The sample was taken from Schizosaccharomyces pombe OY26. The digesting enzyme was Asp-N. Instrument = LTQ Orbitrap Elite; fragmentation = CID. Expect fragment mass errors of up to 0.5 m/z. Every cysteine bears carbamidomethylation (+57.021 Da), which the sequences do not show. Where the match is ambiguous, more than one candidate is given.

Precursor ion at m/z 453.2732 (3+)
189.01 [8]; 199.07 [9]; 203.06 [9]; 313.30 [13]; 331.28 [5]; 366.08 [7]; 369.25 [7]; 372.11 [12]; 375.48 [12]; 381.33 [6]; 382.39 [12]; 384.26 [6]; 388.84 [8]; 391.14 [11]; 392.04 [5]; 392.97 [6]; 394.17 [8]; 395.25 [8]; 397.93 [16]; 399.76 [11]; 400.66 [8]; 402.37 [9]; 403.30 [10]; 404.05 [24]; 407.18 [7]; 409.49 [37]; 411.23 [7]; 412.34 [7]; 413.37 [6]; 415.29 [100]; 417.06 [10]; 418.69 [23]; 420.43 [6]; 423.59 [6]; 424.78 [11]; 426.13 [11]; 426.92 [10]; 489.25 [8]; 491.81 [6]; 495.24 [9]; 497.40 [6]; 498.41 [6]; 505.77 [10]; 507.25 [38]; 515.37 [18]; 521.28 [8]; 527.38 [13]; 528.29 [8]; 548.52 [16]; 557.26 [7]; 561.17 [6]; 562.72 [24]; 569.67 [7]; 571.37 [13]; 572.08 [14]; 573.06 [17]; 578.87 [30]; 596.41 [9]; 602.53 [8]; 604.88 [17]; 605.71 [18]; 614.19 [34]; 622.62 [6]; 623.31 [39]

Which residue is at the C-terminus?
Leucine or isoleucine (L/I).

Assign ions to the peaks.
203.06 [y2+ +AL], 331.28 [y3+ +K], 402.37 [y4+ +A], 515.37 [y5+ +I], 507.25 [y9++], 571.37 [y10++ +E], 415.29 [y11+++ +T], 614.19 [b11++], 384.26 [y4-H2O+], 199.07 [b2-H2O+], 189.01 [a2+]

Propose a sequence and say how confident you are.
DTEKKIQIAKAL
Probability: 99%

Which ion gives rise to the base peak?
The identity of the m/z 415.29 peak is y11+++: the last 11 residues (TEKKIQIAKAL), charge 3+.

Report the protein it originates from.
Homocitrate synthase, mitochondrial (lys4, Q9Y823), residues 54 to 65.

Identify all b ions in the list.
b11.

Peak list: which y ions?
y2, y3, y4, y5, y9, y10 and y11.